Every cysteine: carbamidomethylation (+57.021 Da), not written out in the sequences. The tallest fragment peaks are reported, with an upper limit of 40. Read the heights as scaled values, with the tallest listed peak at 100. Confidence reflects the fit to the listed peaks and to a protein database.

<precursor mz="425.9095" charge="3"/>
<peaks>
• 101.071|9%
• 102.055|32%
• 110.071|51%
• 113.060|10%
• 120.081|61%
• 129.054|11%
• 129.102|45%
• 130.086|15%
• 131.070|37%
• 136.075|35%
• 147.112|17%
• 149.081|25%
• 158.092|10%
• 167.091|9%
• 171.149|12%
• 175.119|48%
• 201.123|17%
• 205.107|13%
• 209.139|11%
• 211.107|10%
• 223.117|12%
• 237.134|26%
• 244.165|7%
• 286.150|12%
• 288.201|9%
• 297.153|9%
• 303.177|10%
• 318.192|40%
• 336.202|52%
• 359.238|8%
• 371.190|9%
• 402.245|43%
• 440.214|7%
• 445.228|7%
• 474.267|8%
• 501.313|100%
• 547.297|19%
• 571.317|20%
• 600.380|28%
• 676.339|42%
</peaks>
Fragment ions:
mz,ion
101.071,Imm-Q
102.055,Imm-E
110.071,Imm-H
158.092,y1-NH3+
175.119,y1+
209.139,a2+
237.134,b2+
286.150,y2-NH3+
303.177,y2+
318.192,b3-H2O+
336.202,b3+
402.245,y3+
440.214,internal-VPNE
501.313,y4+
547.297,b5+
600.380,y5+
676.339,b6+
Suggested sequence: HVVPNEVVVQR
Match confidence: 0.99
Not ruled out: -
PTMs: none; Elemental formula: C56H94N18O16; Calculated monoisotopic mass: 1274.7095 Da; Precursor error: -2.2 ppm; Bond coverage: 8 of 10; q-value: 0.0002; Stretches of unproven order: H1-V2, P4-N5

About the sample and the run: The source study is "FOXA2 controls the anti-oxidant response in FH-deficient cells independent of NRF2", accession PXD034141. Material from Mus musculus was analysed. The sample: strain: Fh1-/- clone 1 cell line; material: cells; genotype: Fh1 knockout; time: 48 hours culture; extract: RIME immunoprecipitation, on-bead tryptic digest. Proteins were proteolysed with trypsin. Setup: Q Exactive HF, HCD.